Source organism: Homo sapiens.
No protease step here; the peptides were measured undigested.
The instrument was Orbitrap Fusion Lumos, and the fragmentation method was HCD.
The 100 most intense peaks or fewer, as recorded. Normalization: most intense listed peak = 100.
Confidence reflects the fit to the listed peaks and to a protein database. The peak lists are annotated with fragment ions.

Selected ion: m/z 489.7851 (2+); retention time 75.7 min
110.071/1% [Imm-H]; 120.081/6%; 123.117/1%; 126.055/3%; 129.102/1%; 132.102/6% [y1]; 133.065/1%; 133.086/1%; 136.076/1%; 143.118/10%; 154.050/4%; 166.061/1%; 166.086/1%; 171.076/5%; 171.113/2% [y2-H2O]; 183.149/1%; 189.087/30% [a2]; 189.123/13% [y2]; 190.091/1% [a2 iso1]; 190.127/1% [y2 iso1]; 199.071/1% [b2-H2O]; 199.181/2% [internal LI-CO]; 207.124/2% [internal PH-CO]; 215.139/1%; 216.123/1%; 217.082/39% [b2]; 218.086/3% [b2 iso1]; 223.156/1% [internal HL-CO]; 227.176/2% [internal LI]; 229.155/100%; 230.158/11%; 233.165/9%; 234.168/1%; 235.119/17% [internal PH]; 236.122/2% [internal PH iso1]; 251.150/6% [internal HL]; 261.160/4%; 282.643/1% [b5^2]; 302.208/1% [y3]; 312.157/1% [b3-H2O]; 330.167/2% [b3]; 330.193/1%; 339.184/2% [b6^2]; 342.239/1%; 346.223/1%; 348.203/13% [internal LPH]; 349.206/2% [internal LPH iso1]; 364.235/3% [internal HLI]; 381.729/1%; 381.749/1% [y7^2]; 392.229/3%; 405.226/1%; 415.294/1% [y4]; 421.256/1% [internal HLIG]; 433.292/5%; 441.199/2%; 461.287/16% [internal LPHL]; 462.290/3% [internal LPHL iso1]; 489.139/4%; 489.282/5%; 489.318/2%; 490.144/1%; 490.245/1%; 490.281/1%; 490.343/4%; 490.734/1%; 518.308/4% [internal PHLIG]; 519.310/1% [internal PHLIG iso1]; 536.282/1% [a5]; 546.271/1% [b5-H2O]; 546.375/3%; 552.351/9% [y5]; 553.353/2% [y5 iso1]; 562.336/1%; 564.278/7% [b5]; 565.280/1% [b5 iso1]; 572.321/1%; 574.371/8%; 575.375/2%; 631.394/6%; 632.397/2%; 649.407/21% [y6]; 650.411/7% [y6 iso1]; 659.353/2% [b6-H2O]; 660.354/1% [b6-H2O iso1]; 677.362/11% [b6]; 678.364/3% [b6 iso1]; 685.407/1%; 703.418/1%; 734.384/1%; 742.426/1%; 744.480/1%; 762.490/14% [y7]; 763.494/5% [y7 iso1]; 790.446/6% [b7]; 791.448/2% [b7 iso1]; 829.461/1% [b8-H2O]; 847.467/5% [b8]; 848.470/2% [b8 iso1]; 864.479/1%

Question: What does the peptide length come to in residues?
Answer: A total of 9 residues.

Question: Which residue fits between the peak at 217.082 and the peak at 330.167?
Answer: The gap equals 113.085 and corresponds to leucine or isoleucine (L/I), which has a residue mass of 113.084.

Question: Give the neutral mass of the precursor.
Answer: By the relation M = (m/z − 1.00728) × 2, M is 977.556 Da.

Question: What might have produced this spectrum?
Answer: SELPHLIGI - 99%

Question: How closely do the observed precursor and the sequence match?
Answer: The theoretical m/z is 489.7846, which gives an error of +1.1 ppm.

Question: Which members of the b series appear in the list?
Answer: b2, b3, b5, b6, b7 and b8.

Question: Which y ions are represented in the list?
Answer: y1, y2, y3, y4, y5, y6 and y7.